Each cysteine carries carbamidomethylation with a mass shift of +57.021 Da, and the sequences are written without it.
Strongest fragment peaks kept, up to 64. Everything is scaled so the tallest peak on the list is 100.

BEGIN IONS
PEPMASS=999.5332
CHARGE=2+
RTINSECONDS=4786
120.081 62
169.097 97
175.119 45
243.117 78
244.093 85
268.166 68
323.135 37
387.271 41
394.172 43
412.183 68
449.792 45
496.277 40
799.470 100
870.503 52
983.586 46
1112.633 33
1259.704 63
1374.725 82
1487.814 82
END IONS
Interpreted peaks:
175.12: y1
387.27: y3
799.47: y7
870.50: y8
983.59: y9
1112.63: y10
1259.70: y11
1374.73: y12
1487.81: y13
244.09: b2
412.18: b4
323.14: b3-H2O
394.17: b4-H2O
169.10: int PA
268.17: int PAV
496.28: int PAVID
120.08: Imm-F
Peptide call: ENPAVIDFELAPISDLVR (99%)
Monoisotopic mass: 1997.0470 Da; Mass error: +2.4 ppm; Share of listed intensity explained: 90%; Backbone bonds with an ion: 11 of 17; Source protein: Complement component C6 (C6, A0A5F5PZ48); Protein's organism: Equus caballus; Order taken from the database: E1-N2, P3-A4, P12-D15, L16-V17

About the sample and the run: Source organism: Equus caballus. Protein digestion was performed with trypsin. These spectra were measured on Q Exactive.